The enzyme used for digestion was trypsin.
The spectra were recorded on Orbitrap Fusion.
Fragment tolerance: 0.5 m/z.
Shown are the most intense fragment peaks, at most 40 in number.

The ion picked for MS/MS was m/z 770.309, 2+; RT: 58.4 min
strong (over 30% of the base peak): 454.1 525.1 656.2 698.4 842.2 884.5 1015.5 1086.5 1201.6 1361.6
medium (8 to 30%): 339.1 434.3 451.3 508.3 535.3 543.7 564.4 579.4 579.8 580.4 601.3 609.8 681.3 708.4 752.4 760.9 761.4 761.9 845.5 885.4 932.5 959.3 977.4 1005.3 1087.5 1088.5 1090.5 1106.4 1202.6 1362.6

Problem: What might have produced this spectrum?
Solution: {"[TMTpro]-ETYGEMADC[Carbamidomethyl]C[Carbamidomethyl]": "near certain"}

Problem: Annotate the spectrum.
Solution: y(2) = 339.1, b(1) = 434.3, y(3) = 454.1, y(4) = 525.1, b(2) = 535.3, y(5) = 656.2, b(3) = 698.4, parent-18^2 = 761.4, y(7) = 842.2, b(5) = 884.5, b(5) iso1 = 885.4, y(8) = 1005.3, b(6) = 1015.5, b(7) = 1086.5, b(7) iso1 = 1087.5, y(9) = 1106.4, b(8) = 1201.6, b(8) iso1 = 1202.6, b(9) = 1361.6, b(9) iso1 = 1362.6

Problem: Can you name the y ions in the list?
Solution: y2, y3, y4, y5, y7, y8 and y9.

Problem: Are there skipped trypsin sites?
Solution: Missed cleavages: none.